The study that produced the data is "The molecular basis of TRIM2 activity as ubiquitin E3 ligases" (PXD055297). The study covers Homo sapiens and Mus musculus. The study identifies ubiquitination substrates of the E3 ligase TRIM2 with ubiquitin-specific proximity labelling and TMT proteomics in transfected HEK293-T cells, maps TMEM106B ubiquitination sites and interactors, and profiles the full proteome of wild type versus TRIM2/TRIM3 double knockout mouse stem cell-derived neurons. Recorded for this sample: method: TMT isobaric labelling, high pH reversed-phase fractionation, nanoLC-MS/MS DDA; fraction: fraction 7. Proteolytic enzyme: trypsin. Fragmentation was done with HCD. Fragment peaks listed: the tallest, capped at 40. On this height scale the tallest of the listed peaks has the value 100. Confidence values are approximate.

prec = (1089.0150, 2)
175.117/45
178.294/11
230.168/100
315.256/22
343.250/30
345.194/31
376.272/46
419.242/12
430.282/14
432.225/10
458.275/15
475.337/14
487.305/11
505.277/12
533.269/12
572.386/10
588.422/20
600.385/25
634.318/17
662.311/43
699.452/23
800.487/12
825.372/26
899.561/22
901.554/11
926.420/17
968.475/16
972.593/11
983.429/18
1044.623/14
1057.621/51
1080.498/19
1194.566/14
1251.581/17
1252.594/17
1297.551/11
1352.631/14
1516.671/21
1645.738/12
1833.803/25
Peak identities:
y1	175.117
intact tag	230.168
b1	345.194
y3	419.242
b2	432.225
a3	505.277
b3	533.269
a4	634.318
b4	662.311
b5	825.372
b6	926.420
y8	968.475
b7	983.429
b8	1080.498
y10	1194.566
y11	1251.581
y11 isotope	1252.594
y12	1352.631
First choice: [TMT6plex]-DSTEYTGPESYVAEMIR [99%]
PTMs: a TMT 6/10/11-plex tag on the N-terminus
Elemental formula: C91[13C]4H146N21[15N]O34S
Monoisotopic mass: 2176.0197 Da
Matched intensity: 51%
Bonds covered: 11 of 16
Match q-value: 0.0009
Protein: Inositol 1,4,5-trisphosphate-gated calcium channel ITPR1 (Itpr1, P11881)
Position in protein: 2651-2667
Precursor neutral mass: 2176.015 Da